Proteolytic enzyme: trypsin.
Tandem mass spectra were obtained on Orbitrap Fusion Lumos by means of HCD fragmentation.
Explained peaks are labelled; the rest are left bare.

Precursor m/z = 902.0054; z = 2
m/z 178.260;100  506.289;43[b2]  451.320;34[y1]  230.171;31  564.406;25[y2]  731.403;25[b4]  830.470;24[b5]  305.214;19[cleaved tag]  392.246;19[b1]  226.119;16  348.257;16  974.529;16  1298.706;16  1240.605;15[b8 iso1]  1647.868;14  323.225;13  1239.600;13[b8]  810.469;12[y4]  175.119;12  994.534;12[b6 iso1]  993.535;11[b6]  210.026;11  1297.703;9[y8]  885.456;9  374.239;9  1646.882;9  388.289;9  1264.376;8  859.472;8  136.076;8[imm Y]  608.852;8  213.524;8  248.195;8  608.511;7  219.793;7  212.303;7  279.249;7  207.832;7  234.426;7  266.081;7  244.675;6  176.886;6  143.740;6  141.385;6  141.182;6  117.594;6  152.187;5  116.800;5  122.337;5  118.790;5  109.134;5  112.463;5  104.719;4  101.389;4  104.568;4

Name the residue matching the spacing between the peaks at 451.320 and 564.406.
Taking the difference yields 113.086, in agreement with leucine or isoleucine (L/I), residue mass 113.084.

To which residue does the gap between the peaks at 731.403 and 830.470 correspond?
The gap comes to 99.067. The residue that fits is valine (V), residue mass 99.068.

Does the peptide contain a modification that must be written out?
Yes - a TMTpro tag on the N-terminus and a TMTpro tag on K10.

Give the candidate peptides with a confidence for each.
(tmtpro)-SNPQVYMDIK(tmtpro) (very high, 99%)